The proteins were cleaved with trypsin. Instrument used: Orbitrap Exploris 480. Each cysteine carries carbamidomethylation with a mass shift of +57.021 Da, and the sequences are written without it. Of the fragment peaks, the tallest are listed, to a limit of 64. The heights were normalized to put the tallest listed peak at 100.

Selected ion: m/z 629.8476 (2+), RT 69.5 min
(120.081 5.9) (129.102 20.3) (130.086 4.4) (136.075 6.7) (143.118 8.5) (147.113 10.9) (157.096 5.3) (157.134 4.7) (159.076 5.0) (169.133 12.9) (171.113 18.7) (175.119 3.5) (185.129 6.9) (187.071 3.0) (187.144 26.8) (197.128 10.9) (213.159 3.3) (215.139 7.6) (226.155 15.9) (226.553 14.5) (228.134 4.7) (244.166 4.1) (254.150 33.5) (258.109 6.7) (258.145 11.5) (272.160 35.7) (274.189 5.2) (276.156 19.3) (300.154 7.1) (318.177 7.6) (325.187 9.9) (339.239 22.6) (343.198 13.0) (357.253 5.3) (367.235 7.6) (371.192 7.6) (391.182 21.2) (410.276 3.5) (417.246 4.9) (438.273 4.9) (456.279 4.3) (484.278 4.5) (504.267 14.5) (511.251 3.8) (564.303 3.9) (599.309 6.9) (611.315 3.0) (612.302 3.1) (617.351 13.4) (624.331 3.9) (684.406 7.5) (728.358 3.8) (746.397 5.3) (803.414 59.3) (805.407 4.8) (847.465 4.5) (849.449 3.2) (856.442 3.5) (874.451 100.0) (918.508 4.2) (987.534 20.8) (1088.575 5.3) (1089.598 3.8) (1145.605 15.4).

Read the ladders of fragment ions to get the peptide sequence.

Charge 2+ and m/z 629.8476 put the neutral mass of the precursor at 1257.681 Da.

Beginning at water plus a proton (19.018), read the y ions from the C-terminus:
y1 147.113: +128.095 = K
y2 276.156: +129.043 = E
y3 391.182: +115.026 = D
y4 504.267: +113.085 = L/I
y5 617.351: +113.084 = L/I
y6 746.397: +129.046 = E
y7 803.414: +57.017 = G
y8 874.451: +71.037 = A
y9 987.534: +113.083 = L/I
y10 1088.575: +101.041 = T
y11 1145.605: +57.030 = G
MH+ exceeds the last y ion by 113.08, corresponding to L/I

With a proton (1.007) as the starting point, the b ladder from the N-terminus reads:
b2 171.113: +170.106 = a gap that fits A + V, or G + L/I (order open)
b3 272.160: +101.047 = T
b5 456.279: +184.119 = a gap that fits A + L/I (order open)

Matched peptide: LGTIAGELLDEK. Calculated mass: 1257.682 Da. The steps do not tell L from I, so the letters chosen there are not shown by the ladders.

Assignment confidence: confident
Fragment assignments: 874.45 [y(8)], 803.41 [y(7)], 272.16 [b(3)], 254.15 [b(3)-H2O], 187.14 [internal TI-CO], 391.18 [y(3)], 987.53 [y(9)], 129.10 [y(1)-H2O], 276.16 [y(2)], 171.11 [b(2)], 1145.61 [y(11)], 504.27 [y(4)], 617.35 [y(5)], 343.20 [internal GTIA], 258.15 [y(2)-H2O], 197.13 [internal TI-H2O], 147.11 [y(1)], 143.12 [a(2)], 367.24 [b(4)-H2O], 371.19 [internal IAGE], 215.14 [internal TI], 300.15 [internal GEL], 185.13 [internal IA], 258.11 [internal AGE], 1088.58 [y(10)], 746.40 [y(6)], 159.08 [internal GT], 438.27 [b(5)-H2O], 157.13 [internal IA-CO], 130.09 [y(1)-NH3], 456.28 [b(5)], 244.17 [a(3)], 624.33 [b(7)-H2O], 564.30 [y(11)-H2O++], 856.44 [y(8)-H2O], 187.07 [internal GE]